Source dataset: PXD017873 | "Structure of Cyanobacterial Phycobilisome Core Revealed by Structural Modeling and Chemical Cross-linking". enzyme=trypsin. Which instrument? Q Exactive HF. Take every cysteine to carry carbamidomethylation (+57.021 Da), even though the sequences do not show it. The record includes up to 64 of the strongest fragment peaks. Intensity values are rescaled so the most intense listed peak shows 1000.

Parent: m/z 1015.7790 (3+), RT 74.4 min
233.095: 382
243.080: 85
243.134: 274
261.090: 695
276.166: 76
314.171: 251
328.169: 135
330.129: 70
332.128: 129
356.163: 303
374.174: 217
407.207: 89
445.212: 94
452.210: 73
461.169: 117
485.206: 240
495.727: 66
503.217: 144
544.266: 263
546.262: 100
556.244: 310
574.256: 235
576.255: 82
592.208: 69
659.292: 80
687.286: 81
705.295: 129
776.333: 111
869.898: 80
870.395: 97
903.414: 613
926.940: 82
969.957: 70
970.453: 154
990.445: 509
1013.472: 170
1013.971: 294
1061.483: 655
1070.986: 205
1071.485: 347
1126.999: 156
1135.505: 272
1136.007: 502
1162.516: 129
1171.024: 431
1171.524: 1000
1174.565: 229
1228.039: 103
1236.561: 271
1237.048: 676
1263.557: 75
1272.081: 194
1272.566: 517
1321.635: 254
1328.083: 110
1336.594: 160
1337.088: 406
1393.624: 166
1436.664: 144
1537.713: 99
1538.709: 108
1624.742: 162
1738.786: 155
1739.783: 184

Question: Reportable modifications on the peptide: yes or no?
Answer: No modification to report.

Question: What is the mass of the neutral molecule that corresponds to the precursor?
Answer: 3044.315 Da, which is the difference m/z − 1.00728 multiplied by 3.

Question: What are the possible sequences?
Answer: EMIEAMAEDSSLNSTDFIASPFDHMTR [high, 99%]

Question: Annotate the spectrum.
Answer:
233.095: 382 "a2"
243.080: 85 "b2-H2O"
243.134: 274 "int(IE)"
261.090: 695 "b2"
276.166: 76 "y2"
314.171: 251 "int(IEA)"
328.169: 135 "?"
330.129: 70 "?"
332.128: 129 "int(EAM)"
356.163: 303 "b3-H2O"
374.174: 217 "b3"
407.207: 89 "y3"
445.212: 94 "int(MIEA)"
452.210: 73 "y7^2"
461.169: 117 "?"
485.206: 240 "b4-H2O"
495.727: 66 "y8^2"
503.217: 144 "b4"
544.266: 263 "y4"
546.262: 100 "a5"
556.244: 310 "b5-H2O"
574.256: 235 "b5"
576.255: 82 "?"
592.208: 69 "?"
659.292: 80 "y5"
687.286: 81 "b6-H2O"
705.295: 129 "b6"
776.333: 111 "b7"
869.898: 80 "y15^2"
870.395: 97 "y15^2 isotope"
903.414: 613 "y7"
926.940: 82 "?"
969.957: 70 "y17^2"
970.453: 154 "y17^2 isotope"
990.445: 509 "y8"
1013.472: 170 "y18^2"
1013.971: 294 "y18^2 isotope"
1061.483: 655 "y9"
1070.986: 205 "y19^2"
1071.485: 347 "y19^2 isotope"
1126.999: 156 "y20-NH3^2"
1135.505: 272 "y20^2"
1136.007: 502 "y20^2 isotope"
1162.516: 129 "y21-NH3^2"
1171.024: 431 "y21^2"
1171.524: 1000 "y21^2 isotope"
1174.565: 229 "y10"
1228.039: 103 "y22-NH3^2"
1236.561: 271 "?"
1237.048: 676 "?"
1263.557: 75 "y23-NH3^2"
1272.081: 194 "?"
1272.566: 517 "?"
1321.635: 254 "y11"
1328.083: 110 "?"
1336.594: 160 "y24^2"
1337.088: 406 "y24^2 isotope"
1393.624: 166 "?"
1436.664: 144 "y12"
1537.713: 99 "y13"
1538.709: 108 "y13 isotope"
1624.742: 162 "y14"
1738.786: 155 "y15"
1739.783: 184 "y15 isotope"

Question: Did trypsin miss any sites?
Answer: No site was missed.